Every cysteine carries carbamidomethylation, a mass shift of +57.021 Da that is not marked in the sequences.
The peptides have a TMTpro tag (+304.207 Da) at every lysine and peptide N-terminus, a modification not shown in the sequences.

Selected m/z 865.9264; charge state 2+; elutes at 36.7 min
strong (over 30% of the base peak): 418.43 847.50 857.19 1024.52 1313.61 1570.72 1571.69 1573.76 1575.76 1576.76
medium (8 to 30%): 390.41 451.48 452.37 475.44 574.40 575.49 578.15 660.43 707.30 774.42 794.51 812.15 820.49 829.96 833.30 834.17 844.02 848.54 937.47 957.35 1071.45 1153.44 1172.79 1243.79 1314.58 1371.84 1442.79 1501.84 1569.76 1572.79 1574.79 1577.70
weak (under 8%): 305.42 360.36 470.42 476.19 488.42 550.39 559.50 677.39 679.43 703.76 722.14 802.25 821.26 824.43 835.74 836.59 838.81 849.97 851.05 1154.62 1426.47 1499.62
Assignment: ICESYNTAQAGGR
Estimated confidence: near certain, 99%
Close rivals: none close
Molecular formula: C65[13C]7H116N20[15N]2O25S
Share of listed intensity explained: 45%
Cleavages seen: 11 of 12
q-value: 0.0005
Source protein: RING finger and CHY zinc finger domain-containing protein 1 (RCHY1, Q96PM5)
Location: 242-254
Order taken from the database: G12-R13
Fragment assignments: 857.19 prec-H2O++, 1313.61 y12, 1024.52 y10, 418.43 b1, 707.30 b3, 578.15 b2, 1243.79 b8, 937.47 y9, 1314.58 y12 13C, 794.51 b4, 390.41 a1, 957.35 b5, 1371.84 b9, 1153.44 y11, 1172.79 b7, 1442.79 b10, 774.42 y8, 1071.45 b6, 660.43 y7, 559.50 y6, 360.36 y4, 679.43 a3, 550.39 a2, 488.42 y5, 1499.62 b11, 470.42 y5-H2O

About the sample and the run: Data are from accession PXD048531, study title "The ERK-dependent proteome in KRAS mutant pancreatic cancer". Species sampled: Homo sapiens. Sample details: material: cultured cells; health: pancreatic ductal adenocarcinoma (KRAS mutant); extract: total peptides (global proteome); multiplexed conditions: SCH772984 1 uM vs vehicle (DMSO), 1 h and 24 h; fraction: 15. Proteins were subjected to digestion with trypsin. Spectra were recorded on Orbitrap Fusion Lumos using CID fragmentation. Fragment masses are of low resolution, good to about 0.5 m/z.